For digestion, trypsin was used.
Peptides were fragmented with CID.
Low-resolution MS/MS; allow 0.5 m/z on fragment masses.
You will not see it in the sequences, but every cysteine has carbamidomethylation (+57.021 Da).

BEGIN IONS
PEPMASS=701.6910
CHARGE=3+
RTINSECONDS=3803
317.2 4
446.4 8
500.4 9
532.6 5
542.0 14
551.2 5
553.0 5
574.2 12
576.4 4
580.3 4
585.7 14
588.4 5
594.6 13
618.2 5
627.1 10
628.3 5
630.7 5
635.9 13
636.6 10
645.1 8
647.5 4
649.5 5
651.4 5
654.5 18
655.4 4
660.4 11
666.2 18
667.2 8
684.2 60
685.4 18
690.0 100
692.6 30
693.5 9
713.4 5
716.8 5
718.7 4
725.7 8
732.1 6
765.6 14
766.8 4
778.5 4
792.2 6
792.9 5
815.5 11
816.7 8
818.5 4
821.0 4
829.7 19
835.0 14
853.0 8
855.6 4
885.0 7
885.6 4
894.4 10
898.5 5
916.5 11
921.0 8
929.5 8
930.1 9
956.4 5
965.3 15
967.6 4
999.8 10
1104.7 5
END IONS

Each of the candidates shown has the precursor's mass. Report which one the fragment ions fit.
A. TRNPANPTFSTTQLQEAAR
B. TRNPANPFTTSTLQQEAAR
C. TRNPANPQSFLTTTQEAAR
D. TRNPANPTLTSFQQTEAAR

Chosen: B (TRNPANPFTTSTLQQEAAR). Matched b and y ions stand at 18 for A, 20 for B, 10 for C and 9 for D.

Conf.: almost certain, 99%
Interpreted peaks: {"317.2": "y3", "446.4": "y4", "500.4": "b9++", "542.0": "b10-H2O++", "553.0": "y10++", "574.2": "y5", "594.6": "b11++ or y11-H2O++", "635.9": "b12-H2O++", "645.1": "b12++", "654.5": "b6", "655.4": "b6 M+1", "692.6": "b13-H2O++", "725.7": "y13++", "765.6": "b14++", "815.5": "y7", "829.7": "b15++", "894.4": "b16++", "916.5": "y8", "929.5": "b17++", "965.3": "b18++", "1104.7": "y10"}